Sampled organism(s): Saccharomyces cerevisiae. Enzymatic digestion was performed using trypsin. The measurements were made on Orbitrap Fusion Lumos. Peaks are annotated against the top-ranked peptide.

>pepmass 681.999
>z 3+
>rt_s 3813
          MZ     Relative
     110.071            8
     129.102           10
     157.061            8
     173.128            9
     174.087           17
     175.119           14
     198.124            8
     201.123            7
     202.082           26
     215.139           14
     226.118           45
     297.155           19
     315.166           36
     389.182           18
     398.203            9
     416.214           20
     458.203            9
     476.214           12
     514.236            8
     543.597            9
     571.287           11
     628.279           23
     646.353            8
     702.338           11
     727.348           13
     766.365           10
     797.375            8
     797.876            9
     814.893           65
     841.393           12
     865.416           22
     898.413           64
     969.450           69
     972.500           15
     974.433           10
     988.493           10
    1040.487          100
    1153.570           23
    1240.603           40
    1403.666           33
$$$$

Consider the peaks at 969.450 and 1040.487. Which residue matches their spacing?
The gap is 71.037, which matches alanine (A), residue mass 71.037.

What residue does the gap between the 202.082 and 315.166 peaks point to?
Gap of 113.084 observed, consistent with residue mass 113.084 for leucine or isoleucine (L/I).

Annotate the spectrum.
y1 +R = 175.119; y4 +SHD = 514.236; y5 +N = 628.279; y6 +V = 727.348; y7 +N = 841.393; y8 +G = 898.413; y9 +A = 969.450; y10 +A = 1040.487; y11 +I = 1153.570; y12 +S = 1240.603; y13 +Y = 1403.666; y13^2 = 702.338; y14^2 +Q = 766.365; y15^2 +P = 814.893; y16^2 +T = 865.416; b2 +NS = 202.082; b3 +L = 315.166; b4 +T = 416.214; b3-18 = 297.155; b4-18 = 398.203; a2 = 174.087; internal SL-28 = 173.128; internal PQ-28 = 198.124; internal SL = 201.123; internal LT = 215.139; internal PQ = 226.118; internal PQY = 389.182; internal PQYS = 476.214; H immonium = 110.071

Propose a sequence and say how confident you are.
NSLTPQYSIAAGNVNSHDR
P(correct): 0.99

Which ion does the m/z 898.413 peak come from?
At m/z 898.413: y8, corresponding to the last 8 residues (GNVNSHDR), charge 1+.